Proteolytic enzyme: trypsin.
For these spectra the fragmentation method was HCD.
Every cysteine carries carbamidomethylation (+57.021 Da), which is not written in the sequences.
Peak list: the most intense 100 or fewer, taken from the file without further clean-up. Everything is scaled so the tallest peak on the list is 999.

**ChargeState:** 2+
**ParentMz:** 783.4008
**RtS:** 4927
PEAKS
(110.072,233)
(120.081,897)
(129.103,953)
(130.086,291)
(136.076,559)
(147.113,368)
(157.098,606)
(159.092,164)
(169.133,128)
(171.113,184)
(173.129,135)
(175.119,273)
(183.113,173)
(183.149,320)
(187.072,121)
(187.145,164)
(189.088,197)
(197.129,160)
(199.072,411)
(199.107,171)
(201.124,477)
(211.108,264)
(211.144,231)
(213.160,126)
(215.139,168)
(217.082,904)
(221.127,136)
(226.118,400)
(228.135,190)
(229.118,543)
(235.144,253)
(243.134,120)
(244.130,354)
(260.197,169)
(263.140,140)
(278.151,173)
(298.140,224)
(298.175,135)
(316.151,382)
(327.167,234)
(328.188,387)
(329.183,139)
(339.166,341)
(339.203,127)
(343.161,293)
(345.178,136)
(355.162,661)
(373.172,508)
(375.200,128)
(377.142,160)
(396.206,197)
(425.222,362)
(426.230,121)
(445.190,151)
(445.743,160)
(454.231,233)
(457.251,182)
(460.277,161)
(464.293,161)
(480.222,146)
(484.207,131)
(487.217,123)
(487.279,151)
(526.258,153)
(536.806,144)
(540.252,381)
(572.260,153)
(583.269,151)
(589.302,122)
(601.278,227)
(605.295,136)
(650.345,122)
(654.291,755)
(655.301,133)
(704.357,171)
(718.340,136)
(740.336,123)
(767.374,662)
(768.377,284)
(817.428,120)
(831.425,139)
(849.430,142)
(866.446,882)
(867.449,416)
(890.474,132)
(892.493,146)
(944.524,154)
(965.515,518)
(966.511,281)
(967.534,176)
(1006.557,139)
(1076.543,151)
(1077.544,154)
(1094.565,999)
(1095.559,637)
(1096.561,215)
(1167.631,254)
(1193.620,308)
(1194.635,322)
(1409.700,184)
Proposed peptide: GVSEVEVVINDFMK (prob. 99%)
Modifications: none | Chemical formula: C69H112N16O23S | Monoisotopic mass: 1564.7807 Da | Precursor error: +4.1 ppm | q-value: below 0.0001
Ions assigned: 1094.565: y9, 129.103: a2, 217.082: internal-SE, 120.081: immonium F, 866.446: y7, 654.291: y5, 767.374: y6, 355.162: b4-18, 157.098: b2, 229.118: internal-EV, 965.515: y8, 373.172: b4, 201.124: internal-EV-28, 867.449: y7 iso1, 199.072: internal-SE-18, 226.118: b3-18, 328.188: internal-VEV, 316.151: internal-VSE, 540.252: y4, 147.113: y1, 425.222: y3, 244.130: b3, 1193.620: y10, 343.161: internal-IND, 130.086: y1-17, 768.377: y6 iso1, 966.511: y8 iso1, 211.108: internal-EV-18, 454.231: b5-18, 601.278: b6, 298.140: internal-VSE-18, 189.088: internal-SE-28, 228.135: internal-IN, 1409.700: y12, 278.151: y2, 1077.544: y9-17, 583.269: b6-18, 1076.543: y9-18, 445.190: internal-SEVE, 849.430: y7-17, 345.178: a4, 213.160: internal-VI